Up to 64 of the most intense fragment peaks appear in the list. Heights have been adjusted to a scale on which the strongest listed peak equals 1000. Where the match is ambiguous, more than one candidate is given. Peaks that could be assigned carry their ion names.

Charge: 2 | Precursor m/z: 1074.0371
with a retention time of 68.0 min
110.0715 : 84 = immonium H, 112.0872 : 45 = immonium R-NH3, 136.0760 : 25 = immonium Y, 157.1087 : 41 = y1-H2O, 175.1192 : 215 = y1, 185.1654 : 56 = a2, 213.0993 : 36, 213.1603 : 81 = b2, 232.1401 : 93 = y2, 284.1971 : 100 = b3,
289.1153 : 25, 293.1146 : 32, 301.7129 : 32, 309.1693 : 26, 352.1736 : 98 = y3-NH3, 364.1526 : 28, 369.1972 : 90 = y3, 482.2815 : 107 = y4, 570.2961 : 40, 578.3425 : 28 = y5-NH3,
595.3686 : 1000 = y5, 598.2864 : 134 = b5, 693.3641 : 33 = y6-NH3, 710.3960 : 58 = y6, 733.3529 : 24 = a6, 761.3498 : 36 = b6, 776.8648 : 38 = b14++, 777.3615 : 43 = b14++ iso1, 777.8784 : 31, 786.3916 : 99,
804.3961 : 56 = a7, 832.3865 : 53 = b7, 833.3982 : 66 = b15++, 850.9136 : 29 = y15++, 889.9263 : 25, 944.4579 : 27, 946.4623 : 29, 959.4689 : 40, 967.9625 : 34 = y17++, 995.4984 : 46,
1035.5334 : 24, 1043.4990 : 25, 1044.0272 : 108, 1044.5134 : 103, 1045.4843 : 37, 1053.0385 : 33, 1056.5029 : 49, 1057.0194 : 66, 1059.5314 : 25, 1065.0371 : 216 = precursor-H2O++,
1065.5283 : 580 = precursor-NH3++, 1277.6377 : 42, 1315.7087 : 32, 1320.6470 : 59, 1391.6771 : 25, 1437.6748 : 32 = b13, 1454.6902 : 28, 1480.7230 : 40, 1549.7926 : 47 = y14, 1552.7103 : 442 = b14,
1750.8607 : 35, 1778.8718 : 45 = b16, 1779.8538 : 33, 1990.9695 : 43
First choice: VLAYEYAPNGSLHDILHGR with a sodium ion in place of a proton (+21.982 Da) (unlocalised)
ID confidence: probable, 90%
Could also be: n/a
Source protein: Receptor-like cytoplasmic kinase 1 (CARK1, Q9LUT0); Taxon: Arabidopsis thaliana

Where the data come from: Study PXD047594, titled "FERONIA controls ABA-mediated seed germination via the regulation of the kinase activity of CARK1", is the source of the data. This one is from Arabidopsis thaliana. Experimental condition: material: immunoprecipitated protein; extract: immunoprecipitation, tryptic digest. Protease for the digest: trypsin. Mass spectrometer: Q Exactive HF. Fragmentation method: HCD.